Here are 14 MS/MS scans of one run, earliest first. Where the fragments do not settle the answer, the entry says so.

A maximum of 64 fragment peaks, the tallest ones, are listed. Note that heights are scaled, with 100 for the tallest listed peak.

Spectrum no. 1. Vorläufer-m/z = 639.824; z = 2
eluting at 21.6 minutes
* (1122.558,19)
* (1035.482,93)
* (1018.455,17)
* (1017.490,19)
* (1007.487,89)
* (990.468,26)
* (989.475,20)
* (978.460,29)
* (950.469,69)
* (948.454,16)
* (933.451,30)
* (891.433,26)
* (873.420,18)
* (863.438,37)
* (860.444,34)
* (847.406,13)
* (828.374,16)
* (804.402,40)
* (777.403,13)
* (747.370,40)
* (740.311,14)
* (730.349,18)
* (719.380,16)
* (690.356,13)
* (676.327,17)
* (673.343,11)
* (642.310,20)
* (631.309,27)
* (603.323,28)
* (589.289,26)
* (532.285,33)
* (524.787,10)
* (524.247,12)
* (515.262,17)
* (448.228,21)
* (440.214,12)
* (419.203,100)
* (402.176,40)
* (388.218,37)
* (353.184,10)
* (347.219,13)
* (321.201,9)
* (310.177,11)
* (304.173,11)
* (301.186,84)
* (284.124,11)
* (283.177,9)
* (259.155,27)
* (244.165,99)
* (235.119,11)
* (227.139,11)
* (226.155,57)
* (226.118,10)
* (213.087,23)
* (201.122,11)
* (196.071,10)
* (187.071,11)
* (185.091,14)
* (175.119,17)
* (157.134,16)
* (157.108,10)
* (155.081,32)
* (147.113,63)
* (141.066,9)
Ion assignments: y1 at 147.113, int(GP) at 155.081, y2-H2O at 226.155, y2-NH3 at 227.139, y2 at 244.165, y3-H2O at 283.177, y3 at 301.186, b2 at 304.173, y4 at 388.218, b3-NH3 at 402.176, b3 at 419.203, b4-NH3 at 515.262, b4 at 532.285, y7 at 589.289, b5 at 603.323, p-NH3^2 at 631.309, y8 at 676.327, b6 at 690.356, a7 at 719.380, b7-NH3 at 730.349, b7 at 747.370, b8 at 804.402, y10 at 860.444, a9 at 863.438, b9-H2O at 873.420, b9 at 891.433, a10 at 950.469, b10 at 978.460, a11 at 1007.487, b11-NH3 at 1018.455, b11 at 1035.482
Top hit: RFDLASGGSSGPK
Confidence: 99%
Intensity explained: 71% | Cleavages seen: 11 of 12 | Observed mass: 1277.633 Da

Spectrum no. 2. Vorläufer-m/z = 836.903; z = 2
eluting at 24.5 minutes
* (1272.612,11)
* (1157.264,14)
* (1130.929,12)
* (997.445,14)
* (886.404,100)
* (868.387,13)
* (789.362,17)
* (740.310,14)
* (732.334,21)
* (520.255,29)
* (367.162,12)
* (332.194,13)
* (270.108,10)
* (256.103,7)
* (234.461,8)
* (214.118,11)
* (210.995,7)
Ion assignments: b2 at 214.118, int(GPD) at 270.108, y3 at 332.194, int(PGPD) at 367.162, y5 at 520.255, y7 at 732.334, y8 at 789.362, y9-H2O at 868.387, y9 at 886.404, y10-NH3 at 997.445
Top hit: VNTSGSLQPGPDGMGQK
Confidence: 90%
Intensity explained: 77% | Cleavages seen: 6 of 16 | Observed mass: 1671.791 Da

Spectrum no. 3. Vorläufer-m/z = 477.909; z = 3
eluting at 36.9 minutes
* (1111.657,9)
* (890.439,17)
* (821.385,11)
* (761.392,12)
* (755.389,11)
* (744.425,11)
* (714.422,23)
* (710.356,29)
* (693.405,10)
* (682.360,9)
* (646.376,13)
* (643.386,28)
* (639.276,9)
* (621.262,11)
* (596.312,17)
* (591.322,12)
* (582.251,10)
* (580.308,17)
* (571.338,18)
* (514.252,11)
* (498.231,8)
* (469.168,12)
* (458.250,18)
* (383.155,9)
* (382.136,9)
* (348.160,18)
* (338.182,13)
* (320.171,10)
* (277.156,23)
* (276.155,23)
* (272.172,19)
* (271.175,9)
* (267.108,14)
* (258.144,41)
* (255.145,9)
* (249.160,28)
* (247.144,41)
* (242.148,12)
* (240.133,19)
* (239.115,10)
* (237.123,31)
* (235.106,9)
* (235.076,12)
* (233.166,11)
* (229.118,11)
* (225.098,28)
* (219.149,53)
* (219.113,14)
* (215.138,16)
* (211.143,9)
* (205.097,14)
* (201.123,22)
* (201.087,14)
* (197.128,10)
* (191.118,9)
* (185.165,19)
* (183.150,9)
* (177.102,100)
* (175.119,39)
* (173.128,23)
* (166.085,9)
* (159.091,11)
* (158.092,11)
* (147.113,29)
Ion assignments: y1 at 147.113, a2 at 177.102, b2 at 205.097, y2-H2O at 258.144, y2 at 276.155, int(LSH-H2O) at 320.171, int(LSH) at 338.182, int(HED) at 382.136, int(SHED) at 469.168, y9^2 at 514.252, y6 at 646.376, y8 at 890.439
Top hit: GFLSHEDLGSIEK
Confidence: 99%
Intensity explained: 25% | Cleavages seen: 6 of 12 | Observed mass: 1430.705 Da

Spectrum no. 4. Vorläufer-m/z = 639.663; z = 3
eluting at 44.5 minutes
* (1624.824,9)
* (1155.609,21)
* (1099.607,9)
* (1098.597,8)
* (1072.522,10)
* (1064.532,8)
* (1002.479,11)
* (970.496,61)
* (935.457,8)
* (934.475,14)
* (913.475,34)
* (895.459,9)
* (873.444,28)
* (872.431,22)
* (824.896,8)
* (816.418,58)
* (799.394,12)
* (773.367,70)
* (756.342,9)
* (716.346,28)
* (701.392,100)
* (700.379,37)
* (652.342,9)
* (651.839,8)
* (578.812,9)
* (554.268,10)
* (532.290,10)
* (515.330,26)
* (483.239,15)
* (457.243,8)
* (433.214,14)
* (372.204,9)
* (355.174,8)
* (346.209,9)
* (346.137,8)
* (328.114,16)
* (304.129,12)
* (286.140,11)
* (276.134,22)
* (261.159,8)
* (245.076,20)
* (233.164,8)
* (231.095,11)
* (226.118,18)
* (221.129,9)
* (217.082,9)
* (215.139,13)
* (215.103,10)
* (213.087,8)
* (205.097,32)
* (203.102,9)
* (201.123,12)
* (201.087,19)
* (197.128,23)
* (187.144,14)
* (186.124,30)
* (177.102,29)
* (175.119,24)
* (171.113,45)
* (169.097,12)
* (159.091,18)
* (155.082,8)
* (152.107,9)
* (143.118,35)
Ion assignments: a2 at 143.118, b2 at 171.113, y1 at 175.119, int(AVD) at 286.140, y9^2 at 457.243, y5 at 515.330, y13^2 at 651.839, y13^2 isotope at 652.342, y7 at 701.392, y8-NH3 at 799.394, y8 at 816.418, y9-H2O at 895.459, y9 at 913.475, y10 at 970.496, y11 at 1098.597, y11 isotope at 1099.607, y12 at 1155.609
Top hit: VAVDETFGKGPN(deam)GEGGLLR
Confidence: 99%
Intensity explained: 39% | Cleavages seen: 10 of 18 | Observed mass: 1915.967 Da

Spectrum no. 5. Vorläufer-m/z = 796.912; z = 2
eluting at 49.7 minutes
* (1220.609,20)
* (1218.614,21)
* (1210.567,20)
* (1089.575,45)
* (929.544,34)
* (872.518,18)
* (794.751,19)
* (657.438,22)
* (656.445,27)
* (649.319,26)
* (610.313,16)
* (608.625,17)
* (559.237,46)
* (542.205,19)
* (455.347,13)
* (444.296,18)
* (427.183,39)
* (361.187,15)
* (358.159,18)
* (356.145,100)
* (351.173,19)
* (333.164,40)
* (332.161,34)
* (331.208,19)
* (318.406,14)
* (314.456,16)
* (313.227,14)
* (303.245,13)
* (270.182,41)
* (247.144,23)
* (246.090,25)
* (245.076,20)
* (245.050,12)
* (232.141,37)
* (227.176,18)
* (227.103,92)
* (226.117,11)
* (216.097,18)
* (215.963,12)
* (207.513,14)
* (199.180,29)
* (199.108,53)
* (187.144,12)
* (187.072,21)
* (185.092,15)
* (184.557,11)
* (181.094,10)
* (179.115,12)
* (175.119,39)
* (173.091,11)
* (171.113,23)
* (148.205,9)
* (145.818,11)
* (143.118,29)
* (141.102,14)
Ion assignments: y1 at 175.119, a2 at 199.180, b2 at 227.176, y2 at 232.141, int(IVG) at 270.182, y3 at 331.208, y4 at 444.296, y6 at 656.445, y8 at 872.518, y9 at 929.544, y10 at 1089.575, y11 at 1218.614
Top hit: LIM(ox)EC(cam)GTDIVIVGR via the M+1 peak
Confidence: 99%
Intensity explained: 26% | Cleavages seen: 10 of 13 | Observed mass: 1591.809 Da (M+1 peak)

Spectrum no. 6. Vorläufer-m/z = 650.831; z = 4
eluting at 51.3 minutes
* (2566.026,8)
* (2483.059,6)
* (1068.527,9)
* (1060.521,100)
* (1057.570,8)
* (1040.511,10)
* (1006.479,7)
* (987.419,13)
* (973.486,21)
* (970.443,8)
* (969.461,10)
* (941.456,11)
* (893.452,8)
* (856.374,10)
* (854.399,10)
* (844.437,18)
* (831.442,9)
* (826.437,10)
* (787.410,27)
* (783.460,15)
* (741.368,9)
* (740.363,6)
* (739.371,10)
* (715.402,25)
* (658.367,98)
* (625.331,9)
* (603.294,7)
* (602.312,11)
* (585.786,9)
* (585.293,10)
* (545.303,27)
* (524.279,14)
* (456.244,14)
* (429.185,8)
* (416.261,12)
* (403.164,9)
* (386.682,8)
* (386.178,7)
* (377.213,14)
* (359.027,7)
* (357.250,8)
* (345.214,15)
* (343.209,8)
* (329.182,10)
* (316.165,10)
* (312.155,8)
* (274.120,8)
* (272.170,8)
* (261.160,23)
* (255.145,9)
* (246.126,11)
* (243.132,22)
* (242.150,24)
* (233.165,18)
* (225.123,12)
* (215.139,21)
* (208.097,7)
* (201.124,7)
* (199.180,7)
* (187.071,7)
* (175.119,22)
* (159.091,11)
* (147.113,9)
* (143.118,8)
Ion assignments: y1 at 175.119, y3 at 377.213, y4 at 524.279, b11^2 at 603.294, y5 at 625.331, y6 at 739.371, y7 at 854.399, b8 at 856.374, a9 at 941.456, b9 at 969.461, b10 at 1068.527
Top hit: ERHDGGFGIVHLKDAIDNTFTTR via the M+1 peak
Confidence: 90%
Intensity explained: 14% | Cleavages seen: 10 of 22 | Observed mass: 2599.295 Da (M+1 peak)

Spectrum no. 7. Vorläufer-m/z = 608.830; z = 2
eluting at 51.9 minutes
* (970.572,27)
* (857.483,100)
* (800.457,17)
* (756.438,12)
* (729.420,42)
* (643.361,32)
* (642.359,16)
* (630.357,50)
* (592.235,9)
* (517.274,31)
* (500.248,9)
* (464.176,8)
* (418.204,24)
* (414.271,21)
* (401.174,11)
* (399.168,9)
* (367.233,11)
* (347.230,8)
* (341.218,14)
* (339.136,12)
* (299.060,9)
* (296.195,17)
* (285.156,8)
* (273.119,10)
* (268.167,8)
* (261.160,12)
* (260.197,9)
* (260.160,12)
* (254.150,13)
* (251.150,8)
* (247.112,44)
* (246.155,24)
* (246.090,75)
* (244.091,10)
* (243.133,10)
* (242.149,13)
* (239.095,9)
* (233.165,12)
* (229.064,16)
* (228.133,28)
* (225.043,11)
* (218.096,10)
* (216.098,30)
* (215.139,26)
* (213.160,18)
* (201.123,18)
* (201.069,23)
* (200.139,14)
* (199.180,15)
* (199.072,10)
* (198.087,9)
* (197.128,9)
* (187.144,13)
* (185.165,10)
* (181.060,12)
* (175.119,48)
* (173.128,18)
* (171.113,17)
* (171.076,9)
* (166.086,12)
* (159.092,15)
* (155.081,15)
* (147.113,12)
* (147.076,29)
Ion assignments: y1 at 175.119, a2 at 218.096, int(GAV) at 228.133, b2-NH3 at 229.064, int(IGA) at 242.149, int(GAD) at 244.091, b2 at 246.090, y2-NH3 at 273.119, int(NIG) at 285.156, int(IGAV) at 341.218, b4-NH3 at 399.168, y4-NH3 at 401.174, y4 at 418.204, y5-NH3 at 500.248, y5 at 517.274, y6 at 630.357, y7 at 729.420, y8 at 800.457, y9 at 857.483, y10 at 970.572
Top hit: MNIGAVIVGADR via the M+1 peak
Confidence: 99%
Intensity explained: 46% | Cleavages seen: 8 of 11 | Observed mass: 1215.645 Da (M+1 peak)

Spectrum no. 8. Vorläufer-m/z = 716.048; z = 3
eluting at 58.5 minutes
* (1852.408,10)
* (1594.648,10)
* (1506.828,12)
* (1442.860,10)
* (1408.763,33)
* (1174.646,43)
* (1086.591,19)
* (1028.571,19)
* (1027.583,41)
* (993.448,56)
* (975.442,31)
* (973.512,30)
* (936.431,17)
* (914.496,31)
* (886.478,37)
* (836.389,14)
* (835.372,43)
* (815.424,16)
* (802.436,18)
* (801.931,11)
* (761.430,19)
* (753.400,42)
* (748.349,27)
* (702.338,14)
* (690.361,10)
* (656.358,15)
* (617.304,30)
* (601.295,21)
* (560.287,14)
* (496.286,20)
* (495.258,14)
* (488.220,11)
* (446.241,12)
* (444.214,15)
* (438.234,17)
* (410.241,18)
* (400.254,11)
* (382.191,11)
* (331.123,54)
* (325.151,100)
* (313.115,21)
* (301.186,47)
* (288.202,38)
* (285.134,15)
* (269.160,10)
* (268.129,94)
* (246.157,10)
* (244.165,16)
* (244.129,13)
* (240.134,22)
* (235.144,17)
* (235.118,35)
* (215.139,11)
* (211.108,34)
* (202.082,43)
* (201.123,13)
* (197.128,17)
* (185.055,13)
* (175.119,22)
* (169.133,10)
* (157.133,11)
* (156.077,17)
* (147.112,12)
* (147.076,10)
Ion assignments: y1 at 175.119, b2-NH3 at 185.055, b2 at 202.082, y2 at 246.157, b3-H2O at 313.115, b3 at 331.123, b4 at 444.214, y5 at 601.295, y11^2 at 656.358, y6 at 702.338, y13^2 at 753.400, y14^2 at 801.931, y14^2 isotope at 802.436, y7 at 815.424, y8 at 914.496, y9 at 1027.583, y10 at 1174.646, y12 at 1408.763
Top hit: NSEIVPPPHFIVLTPEEAR via the M+1 peak
Confidence: 99%
Intensity explained: 30% | Cleavages seen: 15 of 18 | Observed mass: 2145.122 Da (M+1 peak)

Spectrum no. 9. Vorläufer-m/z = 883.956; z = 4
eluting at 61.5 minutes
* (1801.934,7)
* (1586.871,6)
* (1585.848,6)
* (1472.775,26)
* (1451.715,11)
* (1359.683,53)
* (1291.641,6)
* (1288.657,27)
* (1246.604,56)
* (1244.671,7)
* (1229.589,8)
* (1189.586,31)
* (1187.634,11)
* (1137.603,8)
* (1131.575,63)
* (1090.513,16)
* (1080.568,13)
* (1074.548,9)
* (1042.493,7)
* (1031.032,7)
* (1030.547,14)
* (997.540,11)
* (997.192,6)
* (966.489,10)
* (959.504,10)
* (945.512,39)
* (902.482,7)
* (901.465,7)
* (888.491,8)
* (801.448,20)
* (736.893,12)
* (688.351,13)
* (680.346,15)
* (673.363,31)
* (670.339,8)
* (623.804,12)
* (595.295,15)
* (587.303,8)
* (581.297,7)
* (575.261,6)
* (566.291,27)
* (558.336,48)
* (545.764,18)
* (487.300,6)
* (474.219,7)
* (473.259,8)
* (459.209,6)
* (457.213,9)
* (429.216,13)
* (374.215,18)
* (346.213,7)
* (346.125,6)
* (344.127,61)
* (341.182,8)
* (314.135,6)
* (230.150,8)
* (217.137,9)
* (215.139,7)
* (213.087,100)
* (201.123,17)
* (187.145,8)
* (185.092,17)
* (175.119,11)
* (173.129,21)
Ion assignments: a2 at 173.129, y1 at 175.119, int(PD-CO) at 185.092, int(IT-CO) at 187.145, b2 at 201.123, int(PD) at 213.087, int(IT) at 215.139, int(TK) at 230.150, int(TPD) at 314.135, int(PDM) at 344.127, int(EDT) at 346.125, y3 at 374.215, int(PDML) at 457.213, int(EDTI) at 459.209, y9^2 at 473.259, int(TKED) at 474.219, y4 at 487.300, y5 at 558.336, y11^2 at 566.291, y12^2 at 623.804, y6 at 673.363, y13^2 at 680.346, y14^2 at 736.893, y7 at 801.448, y8 at 888.491, y17^2 at 901.465, y9 at 945.512, y28^3 at 959.504, y29^3 at 997.192, b20^2 at 1031.032, y10 at 1074.548, y20^2 at 1080.568, y11 at 1131.575, y22^2 at 1187.634, y12-NH3 at 1229.589, y12 at 1246.604, y13 at 1359.683, y14 at 1472.775, y15 at 1585.848, y17 at 1801.934
Top hit: VTPDMLGSTGSITITKEDTIILN(deam)GEGSKDAIAQR
Confidence: 99%
Intensity explained: 75% | Cleavages seen: 20 of 33 | Observed mass: 3531.795 Da

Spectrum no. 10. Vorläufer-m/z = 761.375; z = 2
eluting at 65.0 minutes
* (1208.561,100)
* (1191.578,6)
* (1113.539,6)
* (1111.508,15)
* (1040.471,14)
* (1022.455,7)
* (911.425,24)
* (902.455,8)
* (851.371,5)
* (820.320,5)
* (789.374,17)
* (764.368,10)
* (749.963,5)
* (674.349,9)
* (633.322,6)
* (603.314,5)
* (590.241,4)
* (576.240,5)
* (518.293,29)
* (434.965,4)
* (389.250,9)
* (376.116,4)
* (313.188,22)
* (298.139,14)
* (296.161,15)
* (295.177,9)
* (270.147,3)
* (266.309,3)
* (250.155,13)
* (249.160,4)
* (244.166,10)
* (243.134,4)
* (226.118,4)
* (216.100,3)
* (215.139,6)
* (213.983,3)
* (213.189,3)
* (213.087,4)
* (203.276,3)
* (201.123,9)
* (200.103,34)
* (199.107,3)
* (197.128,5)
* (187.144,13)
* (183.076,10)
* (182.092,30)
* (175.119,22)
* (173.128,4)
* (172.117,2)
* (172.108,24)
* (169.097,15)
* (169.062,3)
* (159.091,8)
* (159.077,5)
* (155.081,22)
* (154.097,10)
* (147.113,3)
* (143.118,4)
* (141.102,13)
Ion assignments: int(PA-CO) at 141.102, int(PA) at 169.097, a2 at 172.108, y1 at 175.119, b2-H2O at 182.092, b2-NH3 at 183.076, int(IT-CO) at 187.144, int(IT-H2O) at 197.128, b2 at 200.103, int(IT) at 215.139, int(EI) at 243.134, b3-H2O at 295.177, b3-NH3 at 296.161, int(PAE) at 298.139, b3 at 313.188, int(MDE) at 376.116, y3 at 389.250, y4 at 518.293, y5 at 633.322, y6 at 764.368, y7 at 911.425, y8-H2O at 1022.455, y8 at 1040.471, y9 at 1111.508, y10 at 1208.561
Top hit: QAIPAEFMDEITR via the M+1 peak
Confidence: 99%
Intensity explained: 69% | Cleavages seen: 10 of 12 | Observed mass: 1520.735 Da (M+1 peak)

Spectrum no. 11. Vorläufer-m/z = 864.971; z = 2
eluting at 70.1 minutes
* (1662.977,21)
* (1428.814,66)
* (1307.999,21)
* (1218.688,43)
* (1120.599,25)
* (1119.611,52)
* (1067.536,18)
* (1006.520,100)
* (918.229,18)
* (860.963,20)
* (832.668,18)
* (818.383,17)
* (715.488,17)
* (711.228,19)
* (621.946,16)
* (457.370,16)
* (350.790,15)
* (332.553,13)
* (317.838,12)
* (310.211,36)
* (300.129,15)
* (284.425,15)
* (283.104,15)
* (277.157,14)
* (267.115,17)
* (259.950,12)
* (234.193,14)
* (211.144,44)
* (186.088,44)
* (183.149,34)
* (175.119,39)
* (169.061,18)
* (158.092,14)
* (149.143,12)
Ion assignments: a2 at 158.092, b2-NH3 at 169.061, y1 at 175.119, int(PI-CO) at 183.149, b2 at 186.088, int(PI) at 211.144, int(LY) at 277.157, b3-NH3 at 283.104, b3 at 300.129, int(PIV) at 310.211, y8 at 1006.520, y9 at 1119.611, y10 at 1218.688, y12 at 1428.814
Top hit: NANPIVIPETLYLDR via the M+1 peak
Confidence: 90%
Intensity explained: 61% | Cleavages seen: 6 of 14 | Observed mass: 1727.927 Da (M+1 peak)

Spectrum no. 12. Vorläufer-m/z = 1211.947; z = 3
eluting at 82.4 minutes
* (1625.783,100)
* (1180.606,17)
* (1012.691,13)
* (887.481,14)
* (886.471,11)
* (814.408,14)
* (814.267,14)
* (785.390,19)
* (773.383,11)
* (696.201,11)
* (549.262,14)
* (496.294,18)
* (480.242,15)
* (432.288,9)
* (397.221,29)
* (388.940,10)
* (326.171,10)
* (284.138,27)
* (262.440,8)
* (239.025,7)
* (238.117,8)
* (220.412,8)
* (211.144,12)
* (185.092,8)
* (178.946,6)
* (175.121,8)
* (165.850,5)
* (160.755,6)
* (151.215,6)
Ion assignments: y1 at 175.121, a2 at 185.092, int(PL) at 211.144, int(PW) at 284.138, b3 at 326.171, int(PWL) at 397.221, b5-H2O at 480.242, int(PWLV) at 496.294, y5 at 549.262, b7 at 773.383, y7 at 785.390, b8 at 886.471, b8 isotope at 887.481, y11 at 1180.606, y16 at 1625.783
Top hit: DPLATFQIGNTVPSAPWLVPSSSSPQVAHVSDATR via the M+1 peak
Confidence: 45%
Other candidates: DPLATFQIGN(deam)TVPSAPWLVPSSSSPQVAHVSDATR [15%]; anything else [40%]
The 1 Da shift has two readings: isotope or deamidation.
Observed mass: 3632.819 Da (M+1 peak)

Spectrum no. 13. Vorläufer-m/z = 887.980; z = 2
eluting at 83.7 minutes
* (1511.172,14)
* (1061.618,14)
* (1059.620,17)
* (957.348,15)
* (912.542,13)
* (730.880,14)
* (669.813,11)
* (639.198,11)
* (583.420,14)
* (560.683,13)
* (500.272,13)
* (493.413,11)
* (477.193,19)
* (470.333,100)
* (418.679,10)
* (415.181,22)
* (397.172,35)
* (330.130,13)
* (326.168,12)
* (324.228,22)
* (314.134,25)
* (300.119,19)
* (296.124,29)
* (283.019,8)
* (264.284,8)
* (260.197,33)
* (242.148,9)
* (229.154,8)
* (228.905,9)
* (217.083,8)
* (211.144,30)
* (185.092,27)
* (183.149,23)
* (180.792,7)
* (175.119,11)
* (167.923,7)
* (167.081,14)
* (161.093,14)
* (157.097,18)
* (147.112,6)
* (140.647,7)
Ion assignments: y1 at 147.112, a2 at 161.093, y2 at 260.197, int(PSE-H2O) at 296.124, int(PSE) at 314.134, int(LPI) at 324.228, int(EEA) at 330.130, int(PSET) at 415.181, y4 at 470.333, y5 at 583.420, y8 at 912.542, y9 at 1059.620
Top hit: TSPSETIFEEALPILK
Confidence: 85%
Other candidates: anything else [15%]
Intensity explained: 43% | Cleavages seen: 6 of 15 | Observed mass: 1773.945 Da

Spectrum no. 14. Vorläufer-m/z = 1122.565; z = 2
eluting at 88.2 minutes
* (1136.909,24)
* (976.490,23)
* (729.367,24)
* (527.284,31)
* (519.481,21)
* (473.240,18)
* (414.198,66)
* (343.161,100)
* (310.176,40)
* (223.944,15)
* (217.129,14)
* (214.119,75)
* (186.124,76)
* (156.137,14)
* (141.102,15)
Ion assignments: a2 at 186.124, b2 at 214.119, y2 at 310.176, b3 at 343.161, b4 at 414.198, y3 at 473.240, b5 at 527.284
Top hit: NVEALAQDGSIAVENLFYYK
Confidence: 90%
Intensity explained: 73% | Cleavages seen: 6 of 19 | Observed mass: 2243.115 Da

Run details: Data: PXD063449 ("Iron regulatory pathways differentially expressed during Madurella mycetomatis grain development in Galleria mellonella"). The material is from Madurella mycetomatis. Conditions of this sample: strain: MM55; material: mycelia; treatment: iron limitation; time: 7 days; medium: iron-deplete yeast nitrogen base with glucose and glutamine, pH 6.5; extract: SDS lysate, FASP tryptic digest. Proteolytic enzyme: trypsin. Acquisition details: instrument Q Exactive, fragmentation HCD.